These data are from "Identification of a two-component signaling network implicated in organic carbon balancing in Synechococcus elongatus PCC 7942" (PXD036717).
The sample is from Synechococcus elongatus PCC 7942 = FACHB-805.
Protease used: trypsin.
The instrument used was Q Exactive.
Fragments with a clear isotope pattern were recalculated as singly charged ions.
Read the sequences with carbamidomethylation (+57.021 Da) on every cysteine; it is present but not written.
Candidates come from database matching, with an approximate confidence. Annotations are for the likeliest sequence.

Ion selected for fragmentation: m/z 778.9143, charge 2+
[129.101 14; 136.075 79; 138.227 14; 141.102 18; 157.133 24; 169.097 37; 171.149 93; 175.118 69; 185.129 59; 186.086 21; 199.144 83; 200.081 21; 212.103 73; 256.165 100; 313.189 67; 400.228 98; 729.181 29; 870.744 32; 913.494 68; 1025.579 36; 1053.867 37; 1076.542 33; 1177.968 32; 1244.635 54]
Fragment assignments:
| m/z | ion |
|---|---|
| 175.118 | y1 +R |
| 400.228 | y3 +PQ |
| 913.494 | y8 |
| 1076.542 | y9 +Y |
| 1244.635 | y11 +PA |
| 199.144 | b2 +VV |
| 313.189 | b3 +N |
| 171.149 | a2 |
| 141.102 | internal-PA-CO |
| 157.133 | internal-AL-CO |
| 169.097 | internal-PA |
| 185.129 | internal-AL |
| 186.086 | internal-NA |
| 212.103 | internal-NP |
| 136.075 | imm Y |
Best candidate: VVNPAYNALSQPQR 90%
Elemental formula: C68H109N21O21
Calculated monoisotopic mass: 1555.8107 Da
Mass error: +2.2 ppm
Explained intensity: 74%
Backbone bonds with an ion: 6 of 13
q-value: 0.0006
Species: Synechococcus elongatus
Order taken from the database: P4-A5, N7-Q11, P12-Q13